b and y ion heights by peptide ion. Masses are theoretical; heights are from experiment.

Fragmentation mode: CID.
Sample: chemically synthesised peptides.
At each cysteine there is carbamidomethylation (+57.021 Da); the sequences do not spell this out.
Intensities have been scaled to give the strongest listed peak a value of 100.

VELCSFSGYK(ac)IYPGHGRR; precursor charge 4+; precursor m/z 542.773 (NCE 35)
175.119; I=2 y1
227.130; I=2 y6(3+)
229.118; I=11 b2
319.179; I=2 y8(3+)
331.220; I=3 y2
340.191; I=5 y6(2+)
342.202; I=5 b3
375.881; I=10 y9(3+)
388.242; I=2 y3
421.723; I=23 y7(2+)
430.235; I=20 y10(3+)
449.242; I=16 y11(3+)
478.265; I=100 y8(2+)
502.233; I=6 b4
525.300; I=30 y4
527.276; I=16 y13(3+)
556.286; I=4 y14(3+)
563.317; I=43 y9(2+)
589.265; I=6 b5
594.284; I=1 b15(3+)
607.282; I=12 b10(2+)
609.630; I=15 y15(3+)
613.291; I=5 b16(3+)
644.849; I=12 y10(2+)
647.325; I=35 y16(3+)
663.824; I=5 b11(2+)
665.324; I=3 b17(3+)
673.360; I=22 y11(2+)
679.375; I=3 y6
690.339; I=4 y17(3+)
716.876; I=37 y12(2+)
736.333; I=8 b6
745.355; I=2 b12(2+)
790.410; I=3 y13(2+)
822.392; I=1 b14(2+)
823.365; I=3 b7
833.926; I=7 y14(2+)
842.438; I=1 y7
880.387; I=7 b8
955.522; I=3 y8
970.483; I=2 y16(2+)
1043.450; I=2 b9

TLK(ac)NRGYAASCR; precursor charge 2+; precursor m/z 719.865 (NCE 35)
335.150; I=6 y2
356.709; I=1 b6(2+)
385.245; I=13 b3
422.182; I=20 y3
438.240; I=2 b7(2+)
470.725; I=6 y8(2+)
473.759; I=3 b8(2+)
493.219; I=25 y4
499.287; I=3 b4
527.746; I=7 y9(2+)
552.793; I=3 b10(2+)
564.256; I=33 y5
612.799; I=16 y10(2+)
632.809; I=1 b11(2+)
655.389; I=46 b5
669.341; I=12 y11(2+)
712.410; I=18 b6
727.319; I=14 y6
784.341; I=100 y7
875.473; I=29 b7
940.442; I=2 y8
946.510; I=35 b8
1017.548; I=55 b9
1054.485; I=2 y9
1104.580; I=34 b10
1264.610; I=28 b11

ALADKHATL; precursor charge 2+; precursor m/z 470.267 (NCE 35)
185.128; I=40 b2
233.150; I=24 y2
256.166; I=8 b3
285.174; I=3 y5(2+)
304.187; I=3 y3
318.677; I=2 b6(2+)
342.687; I=3 y6(2+)
354.195; I=11 b7(2+)
371.193; I=13 b4
378.206; I=91 y7(2+)
404.719; I=100 b8(2+)
434.748; I=34 y8(2+)
441.246; I=9 y4
499.287; I=2 b5
569.341; I=15 y5
636.346; I=4 b6
684.367; I=28 y6
707.383; I=32 b7
755.405; I=100 y7
808.431; I=3 b8

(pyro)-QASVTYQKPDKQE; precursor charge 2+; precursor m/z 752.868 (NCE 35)
270.108; I=6 b3
276.119; I=4 y2
369.177; I=8 b4
404.214; I=13 y3
470.225; I=39 b5
518.259; I=6 y8(2+)
519.241; I=5 y4
568.783; I=26 y9(2+)
615.312; I=34 b11(2+)
616.294; I=68 y5
618.317; I=9 y10(2+)
633.288; I=6 b6
661.833; I=18 y11(2+)
679.341; I=39 b12(2+)
697.352; I=1 y12(2+)
744.389; I=100 y6
761.346; I=9 b7
872.447; I=15 y7
889.441; I=4 b8
986.494; I=2 b9
1035.510; I=33 y8
1101.521; I=23 b10
1136.558; I=22 y9
1229.616; I=28 b11

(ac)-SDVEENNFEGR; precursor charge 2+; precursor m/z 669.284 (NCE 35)
232.140; I=28 y2
245.077; I=3 b2
311.651; I=3 y5(2+)
344.145; I=60 b3
361.183; I=38 y3
368.672; I=3 y6(2+)
433.194; I=3 y7(2+)
473.188; I=62 b4
497.715; I=21 y8(2+)
508.251; I=38 y4
547.249; I=20 y9(2+)
602.230; I=35 b5
604.763; I=31 y10(2+)
622.294; I=32 y5
716.273; I=14 b6
736.337; I=82 y6
830.316; I=45 b7
865.380; I=83 y7
977.385; I=84 b8
994.422; I=100 y8
1093.491; I=2 y9
1106.427; I=48 b9
1163.449; I=19 b10
1208.518; I=5 y10

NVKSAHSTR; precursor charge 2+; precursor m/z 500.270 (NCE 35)
175.119; I=33 y1
214.119; I=8 b2
276.167; I=3 y2
286.151; I=1 y5(2+)
329.667; I=3 y6(2+)
342.214; I=5 b3
363.199; I=10 y3
393.714; I=100 y7(2+)
413.214; I=3 b8(2+)
429.246; I=7 b4
443.249; I=24 y8(2+)
571.295; I=21 y5
637.342; I=9 b6
658.327; I=95 y6
724.374; I=2 b7
786.422; I=60 y7
825.421; I=3 b8

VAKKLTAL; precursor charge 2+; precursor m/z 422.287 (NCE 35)
132.102; I=4 y1
171.113; I=10 b2
203.139; I=7 y2
304.187; I=1 y3
321.221; I=2 b6(2+)
337.234; I=100 y6(2+)
356.739; I=14 b7(2+)
372.753; I=30 y7(2+)
540.387; I=4 b5
545.366; I=9 y5
641.434; I=6 b6
673.461; I=34 y6
712.472; I=7 b7
744.498; I=7 y7

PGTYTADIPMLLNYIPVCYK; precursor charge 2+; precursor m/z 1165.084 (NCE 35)
470.207; I=15 y3
520.240; I=5 b5
591.277; I=5 b6
641.847; I=29 y10(2+)
666.328; I=90 y5
706.304; I=34 b7
707.367; I=17 y11(2+)
779.412; I=12 y6
819.388; I=29 b8
942.475; I=10 y7
1047.482; I=5 b10
1056.518; I=22 y8
1273.650; I=7 b12
1282.686; I=5 y10
1387.693; I=5 b13
1510.780; I=100 y12
1550.756; I=5 b14
1623.864; I=12 y13
1663.840; I=20 b15
1738.891; I=7 y14

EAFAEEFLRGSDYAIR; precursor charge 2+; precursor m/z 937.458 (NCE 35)
348.155; I=2 b3
359.240; I=1 y3
522.303; I=81 y4
547.269; I=1 b9(2+)
599.322; I=8 y10(2+)
619.296; I=1 b11(2+)
637.330; I=2 y5
663.844; I=14 y11(2+)
676.810; I=3 b12(2+)
677.278; I=2 b6
724.362; I=3 y6
728.365; I=2 y12(2+)
763.884; I=5 y13(2+)
781.384; I=21 y7
824.346; I=3 b7
837.418; I=4 y14(2+)
872.936; I=15 y15(2+)
1050.569; I=2 y9
1093.531; I=7 b9
1197.637; I=1 y10
1237.585; I=2 b11
1352.612; I=100 b12
1515.675; I=2 b13
1586.712; I=5 b14
1699.796; I=15 b15